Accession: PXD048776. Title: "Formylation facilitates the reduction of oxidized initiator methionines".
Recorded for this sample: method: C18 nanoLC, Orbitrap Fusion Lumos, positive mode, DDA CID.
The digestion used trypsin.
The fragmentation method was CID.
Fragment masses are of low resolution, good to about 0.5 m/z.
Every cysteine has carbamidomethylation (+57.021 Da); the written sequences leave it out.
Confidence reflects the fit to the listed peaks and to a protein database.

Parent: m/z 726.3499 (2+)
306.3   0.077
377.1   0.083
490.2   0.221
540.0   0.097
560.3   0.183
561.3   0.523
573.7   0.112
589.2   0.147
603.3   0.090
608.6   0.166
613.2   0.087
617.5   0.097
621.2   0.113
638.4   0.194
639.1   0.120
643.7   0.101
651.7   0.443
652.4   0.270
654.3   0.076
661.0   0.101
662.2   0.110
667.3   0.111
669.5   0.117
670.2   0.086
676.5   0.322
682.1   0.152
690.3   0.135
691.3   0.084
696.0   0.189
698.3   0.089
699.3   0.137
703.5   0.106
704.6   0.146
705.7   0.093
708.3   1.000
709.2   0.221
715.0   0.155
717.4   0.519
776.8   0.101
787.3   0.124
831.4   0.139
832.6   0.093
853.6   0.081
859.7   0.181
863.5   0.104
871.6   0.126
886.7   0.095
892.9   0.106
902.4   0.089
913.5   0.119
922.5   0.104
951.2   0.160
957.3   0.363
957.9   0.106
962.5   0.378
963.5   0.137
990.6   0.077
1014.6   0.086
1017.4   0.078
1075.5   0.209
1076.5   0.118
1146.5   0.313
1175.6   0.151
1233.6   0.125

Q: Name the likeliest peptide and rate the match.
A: {"DM[Oxidation]ATGEIEVLASSL": "99%"}

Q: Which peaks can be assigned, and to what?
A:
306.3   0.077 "y3"
377.1   0.083 "y4"
490.2   0.221 "y5"
540.0   0.097 "unknown"
560.3   0.183 "unknown"
561.3   0.523 "unknown"
573.7   0.112 "unknown"
589.2   0.147 "y6"
603.3   0.090 "unknown"
608.6   0.166 "unknown"
613.2   0.087 "unknown"
617.5   0.097 "unknown"
621.2   0.113 "b6"
638.4   0.194 "unknown"
639.1   0.120 "unknown"
643.7   0.101 "unknown"
651.7   0.443 "unknown"
652.4   0.270 "unknown"
654.3   0.076 "unknown"
661.0   0.101 "unknown"
662.2   0.110 "unknown"
667.3   0.111 "unknown"
669.5   0.117 "unknown"
670.2   0.086 "unknown"
676.5   0.322 "unknown"
682.1   0.152 "unknown"
690.3   0.135 "unknown"
691.3   0.084 "unknown"
696.0   0.189 "unknown"
698.3   0.089 "unknown"
699.3   0.137 "unknown"
703.5   0.106 "unknown"
704.6   0.146 "unknown"
705.7   0.093 "unknown"
708.3   1.000 "unknown"
709.2   0.221 "unknown"
715.0   0.155 "unknown"
717.4   0.519 "precursor-18(2+)"
776.8   0.101 "unknown"
787.3   0.124 "unknown"
831.4   0.139 "y8"
832.6   0.093 "y8 13C"
853.6   0.081 "unknown"
859.7   0.181 "unknown"
863.5   0.104 "unknown"
871.6   0.126 "unknown"
886.7   0.095 "unknown"
892.9   0.106 "unknown"
902.4   0.089 "unknown"
913.5   0.119 "unknown"
922.5   0.104 "unknown"
951.2   0.160 "unknown"
957.3   0.363 "unknown"
957.9   0.106 "unknown"
962.5   0.378 "b9"
963.5   0.137 "b9 13C"
990.6   0.077 "unknown"
1014.6   0.086 "unknown"
1017.4   0.078 "y10"
1075.5   0.209 "b10"
1076.5   0.118 "b10 13C"
1146.5   0.313 "b11"
1175.6   0.151 "unknown"
1233.6   0.125 "b12"

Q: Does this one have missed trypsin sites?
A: It has none.

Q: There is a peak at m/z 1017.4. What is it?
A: m/z 1017.4 corresponds to y10, i.e. the last 10 residues (GEIEVLASSL), charge 1+.

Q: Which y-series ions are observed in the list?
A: y3, y4, y5, y6, y8 and y10.

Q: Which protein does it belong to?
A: Aspartate--tRNA ligase (aspS, Q8XCI7), residues 86 to 99.